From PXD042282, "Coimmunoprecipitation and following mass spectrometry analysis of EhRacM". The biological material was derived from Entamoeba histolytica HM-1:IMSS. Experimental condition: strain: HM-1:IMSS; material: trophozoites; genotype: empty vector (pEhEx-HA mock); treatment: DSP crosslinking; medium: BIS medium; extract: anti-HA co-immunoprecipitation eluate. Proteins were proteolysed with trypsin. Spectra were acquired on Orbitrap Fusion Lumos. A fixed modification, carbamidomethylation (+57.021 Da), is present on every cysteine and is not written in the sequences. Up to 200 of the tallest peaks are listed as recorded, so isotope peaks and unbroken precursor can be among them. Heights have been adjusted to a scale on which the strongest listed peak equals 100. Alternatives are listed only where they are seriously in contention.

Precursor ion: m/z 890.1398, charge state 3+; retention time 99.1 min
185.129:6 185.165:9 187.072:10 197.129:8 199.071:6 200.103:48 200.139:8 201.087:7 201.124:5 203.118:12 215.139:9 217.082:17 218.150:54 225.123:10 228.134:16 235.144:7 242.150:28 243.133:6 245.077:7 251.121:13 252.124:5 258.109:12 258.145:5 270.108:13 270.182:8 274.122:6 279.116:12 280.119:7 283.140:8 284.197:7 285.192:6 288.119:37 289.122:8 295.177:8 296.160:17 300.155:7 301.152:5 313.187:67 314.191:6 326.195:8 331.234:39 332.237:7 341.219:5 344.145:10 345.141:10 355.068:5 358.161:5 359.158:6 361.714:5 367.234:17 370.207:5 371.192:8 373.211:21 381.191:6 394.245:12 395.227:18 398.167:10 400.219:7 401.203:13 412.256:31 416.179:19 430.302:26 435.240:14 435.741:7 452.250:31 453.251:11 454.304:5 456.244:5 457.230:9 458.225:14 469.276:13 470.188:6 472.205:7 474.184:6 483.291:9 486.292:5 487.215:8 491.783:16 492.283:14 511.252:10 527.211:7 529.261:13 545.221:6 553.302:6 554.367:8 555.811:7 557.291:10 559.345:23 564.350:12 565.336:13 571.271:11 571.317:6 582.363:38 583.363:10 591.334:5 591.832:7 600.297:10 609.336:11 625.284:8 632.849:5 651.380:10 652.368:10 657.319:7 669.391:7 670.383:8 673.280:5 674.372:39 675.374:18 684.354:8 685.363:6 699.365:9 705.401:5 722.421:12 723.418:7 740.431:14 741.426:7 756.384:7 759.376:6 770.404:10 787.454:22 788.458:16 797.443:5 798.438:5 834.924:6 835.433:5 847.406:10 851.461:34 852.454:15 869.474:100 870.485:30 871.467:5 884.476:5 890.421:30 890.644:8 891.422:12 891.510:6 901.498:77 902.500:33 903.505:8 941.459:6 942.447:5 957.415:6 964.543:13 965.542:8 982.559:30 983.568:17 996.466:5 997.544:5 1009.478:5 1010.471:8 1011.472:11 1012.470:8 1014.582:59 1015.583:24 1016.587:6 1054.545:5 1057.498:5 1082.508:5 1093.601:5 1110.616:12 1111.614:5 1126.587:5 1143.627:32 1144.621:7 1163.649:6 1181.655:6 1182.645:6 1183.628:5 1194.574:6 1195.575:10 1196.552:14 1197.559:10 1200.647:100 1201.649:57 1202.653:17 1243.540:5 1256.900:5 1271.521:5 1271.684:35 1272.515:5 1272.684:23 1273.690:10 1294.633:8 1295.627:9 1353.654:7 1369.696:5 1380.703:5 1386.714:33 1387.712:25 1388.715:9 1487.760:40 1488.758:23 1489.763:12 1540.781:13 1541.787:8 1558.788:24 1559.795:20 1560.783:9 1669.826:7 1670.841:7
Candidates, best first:
- QALVGLSAEIQATDAGELNLDEVIAK, 99%
PTMs: none | Mass error: +0.3 ppm | Bonds covered: 23 of 25 | Order taken from the database: Q1-A2, A25-K26
Interpreted peaks: [(218.150, "y2"), (331.234, "y3"), (430.302, "y4"), (559.345, "y5"), (674.372, "y6"), (787.454, "y7"), (901.498, "y8"), (1014.582, "y9"), (1143.627, "y10"), (1200.647, "y11"), (1271.684, "y12"), (1386.714, "y13"), (1487.760, "y14"), (1558.788, "y15"), (200.103, "b2"), (313.187, "b3"), (412.256, "b4"), (469.276, "b5"), (582.363, "b6"), (669.391, "b7"), (740.431, "b8"), (869.474, "b9"), (982.559, "b10"), (1110.616, "b11"), (1181.655, "b12"), (200.139, "y2-H2O"), (201.124, "y2-NH3"), (1183.628, "y11-NH3"), (1369.696, "y13-NH3"), (1540.781, "y15-H2O"), (1669.826, "y16-NH3"), (834.924, "y16-H2O++"), (295.177, "b3-H2O"), (296.160, "b3-NH3"), (394.245, "b4-H2O"), (395.227, "b4-NH3"), (452.250, "b5-NH3"), (564.350, "b6-H2O"), (565.336, "b6-NH3"), (651.380, "b7-H2O"), (652.368, "b7-NH3"), (722.421, "b8-H2O"), (851.461, "b9-H2O"), (852.454, "b9-NH3"), (964.543, "b10-H2O"), (1163.649, "b12-H2O"), (1380.703, "b14-NH3"), (285.192, "a3"), (554.367, "a6"), (185.129, "AL internal"), (187.072, "DA internal"), (199.071, "TD-H2O internal"), (201.087, "AE internal"), (215.139, "EI-CO internal"), (217.082, "TD internal"), (225.123, "EI-H2O internal"), (228.134, "LN internal"), (242.150, "IQ internal"), (243.133, "EI internal"), (245.077, "DE internal"), (258.109, "AGE internal"), (258.145, "GLS internal"), (270.108, "SAE-H2O internal"), (270.182, "LVG internal"), (283.140, "QAT-H2O internal"), (284.197, "ALV internal"), (288.119, "SAE internal"), (300.155, "GEL internal"), (301.152, "QAT internal"), (341.219, "LNL internal"), (344.145, "DEV internal"), (345.141, "TDAG internal"), (358.161, "LDE internal"), (359.158, "ATDA internal"), (371.192, "EIQ internal"), (401.203, "LSAE internal"), (416.179, "QATD internal"), (456.244, "LNLD internal"), (457.230, "LDEV internal"), (472.205, "NLDE internal"), (289.122, "SAE internal iso1"), (314.191, "b3 iso1"), (332.237, "y3 iso1"), (453.251, "b5-NH3 iso1"), (583.363, "b6 iso1"), (675.374, "y6 iso1"), (723.418, "b8-H2O iso1"), (788.458, "y7 iso1"), (835.433, "y16-H2O++ iso1"), (870.485, "b9 iso1"), (902.500, "y8 iso1"), (903.505, "y8 iso2"), (965.542, "b10-H2O iso1"), (983.568, "b10 iso1"), (1015.583, "y9 iso1"), (1016.587, "y9 iso2"), (1111.614, "b11 iso1"), (1144.621, "y10 iso1"), (1201.649, "y11 iso1"), (1202.653, "y11 iso2"), (1272.684, "y12 iso1"), (1273.690, "y12 iso2"), (1387.712, "y13 iso1"), (1388.715, "y13 iso2"), (1488.758, "y14 iso1"), (1489.763, "y14 iso2"), (1541.787, "y15-H2O iso1"), (1559.795, "y15 iso1"), (1670.841, "y16-NH3 iso1")]